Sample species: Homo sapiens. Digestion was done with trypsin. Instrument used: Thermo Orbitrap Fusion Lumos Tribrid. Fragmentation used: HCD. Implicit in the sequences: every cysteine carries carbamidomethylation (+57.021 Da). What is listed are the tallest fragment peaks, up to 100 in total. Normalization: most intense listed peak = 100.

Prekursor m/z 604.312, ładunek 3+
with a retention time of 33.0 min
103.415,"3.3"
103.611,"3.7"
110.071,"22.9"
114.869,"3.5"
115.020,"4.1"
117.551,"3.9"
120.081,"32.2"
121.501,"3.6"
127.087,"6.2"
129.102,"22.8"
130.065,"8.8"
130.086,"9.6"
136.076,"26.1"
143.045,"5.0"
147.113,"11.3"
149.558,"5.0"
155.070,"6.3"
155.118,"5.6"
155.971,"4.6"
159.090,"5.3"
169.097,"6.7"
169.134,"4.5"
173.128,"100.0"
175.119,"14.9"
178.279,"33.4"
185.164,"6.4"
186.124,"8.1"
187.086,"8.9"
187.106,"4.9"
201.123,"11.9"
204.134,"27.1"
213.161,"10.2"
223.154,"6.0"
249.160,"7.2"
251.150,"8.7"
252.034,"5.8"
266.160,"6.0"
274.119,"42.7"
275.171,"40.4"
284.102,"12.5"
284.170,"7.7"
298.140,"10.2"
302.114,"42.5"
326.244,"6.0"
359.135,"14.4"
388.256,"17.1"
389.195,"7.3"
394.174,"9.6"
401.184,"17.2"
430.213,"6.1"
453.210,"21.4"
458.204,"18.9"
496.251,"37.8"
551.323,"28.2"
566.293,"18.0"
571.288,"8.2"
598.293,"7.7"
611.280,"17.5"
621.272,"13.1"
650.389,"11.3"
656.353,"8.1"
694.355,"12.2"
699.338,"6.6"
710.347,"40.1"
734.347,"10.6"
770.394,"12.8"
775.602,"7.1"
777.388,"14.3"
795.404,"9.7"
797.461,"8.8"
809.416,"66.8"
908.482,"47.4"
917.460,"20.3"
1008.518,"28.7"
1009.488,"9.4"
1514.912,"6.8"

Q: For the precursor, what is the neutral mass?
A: In daltons, 1809.914, from (m/z − 1.00728) × 3.

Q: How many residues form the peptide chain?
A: Residue count: 16.

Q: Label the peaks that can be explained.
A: y_1 +K = 147.11; y_2 +H = 284.17; y_6 = 656.35; y_7 +N = 770.39; y_8 +F = 917.46; b_2 +HL = 251.15; b_4 +SD = 453.21; b_5 +I = 566.29; b_6 +Q = 694.36; b_7 +T = 795.40; y_1-H2O = 129.10; y_1-NH3 = 130.09; y_2-H2O = 266.16; b_7-H2O = 777.39; b_7-H2O²⁺ = 389.20; b_11-NH3²⁺ = 598.29; a_2 = 223.15; immonium H = 110.07; immonium F = 120.08

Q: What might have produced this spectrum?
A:
#1 HLSDIQTVFNGPFAHK, almost certain